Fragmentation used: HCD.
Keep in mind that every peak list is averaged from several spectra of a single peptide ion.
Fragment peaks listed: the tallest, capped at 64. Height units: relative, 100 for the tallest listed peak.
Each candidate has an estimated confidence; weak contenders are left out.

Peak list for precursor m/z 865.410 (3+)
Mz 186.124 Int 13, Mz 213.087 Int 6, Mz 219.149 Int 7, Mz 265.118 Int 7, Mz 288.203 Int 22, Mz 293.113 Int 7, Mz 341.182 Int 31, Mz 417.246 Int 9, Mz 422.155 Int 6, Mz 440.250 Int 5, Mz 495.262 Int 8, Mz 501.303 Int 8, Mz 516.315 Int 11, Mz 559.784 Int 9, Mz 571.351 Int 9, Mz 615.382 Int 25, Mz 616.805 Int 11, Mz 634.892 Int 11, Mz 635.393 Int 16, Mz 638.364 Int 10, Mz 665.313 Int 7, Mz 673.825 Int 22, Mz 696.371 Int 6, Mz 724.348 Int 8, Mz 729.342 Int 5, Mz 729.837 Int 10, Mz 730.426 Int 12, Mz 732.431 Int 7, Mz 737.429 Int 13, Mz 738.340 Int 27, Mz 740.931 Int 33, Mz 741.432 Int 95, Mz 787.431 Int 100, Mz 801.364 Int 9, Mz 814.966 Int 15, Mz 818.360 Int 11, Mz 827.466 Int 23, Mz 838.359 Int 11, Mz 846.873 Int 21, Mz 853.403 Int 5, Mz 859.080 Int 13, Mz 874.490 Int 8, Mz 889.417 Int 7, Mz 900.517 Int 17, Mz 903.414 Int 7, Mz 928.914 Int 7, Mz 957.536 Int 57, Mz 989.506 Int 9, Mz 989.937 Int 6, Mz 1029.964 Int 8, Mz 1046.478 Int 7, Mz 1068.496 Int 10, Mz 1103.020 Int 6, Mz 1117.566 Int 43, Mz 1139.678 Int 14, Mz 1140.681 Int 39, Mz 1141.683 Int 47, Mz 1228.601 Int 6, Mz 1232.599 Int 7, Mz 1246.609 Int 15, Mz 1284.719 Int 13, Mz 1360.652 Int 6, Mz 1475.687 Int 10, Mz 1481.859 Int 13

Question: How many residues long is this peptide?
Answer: Length: 22 residues.

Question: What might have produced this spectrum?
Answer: TTK(cm)LHVHDENNEC(cm)GIGDVVEIR
Assignment confidence: secure

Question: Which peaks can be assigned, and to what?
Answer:
288.203,y2 +IR
417.246,y3 +E
516.315,y4 +V
615.382,y5 +V
787.431,y7 +GD
900.517,y8 +I
957.536,y9 +G
559.784,y10^2+ +C(cm)
1475.687,y13 +NNE
738.340,y13^2+
928.914,y16^2+ +HDE
729.342,y13-H2O^2+
665.313,b11-H2O^2+
729.837,b12-H2O^2+

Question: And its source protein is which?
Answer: Small ribosomal subunit protein uS17 (rpsQ, P0AG63), residues 41 to 62.

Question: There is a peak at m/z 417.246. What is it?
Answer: At m/z 417.246: y3, corresponding to the last 3 residues (EIR), charge 1+.

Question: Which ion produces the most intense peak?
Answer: m/z 787.431 is assigned as y7, that is, the last 7 residues (GDVVEIR), charge 1+.

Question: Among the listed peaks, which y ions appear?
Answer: y2, y3, y4, y5, y7, y8, y9, y10, y13 and y16.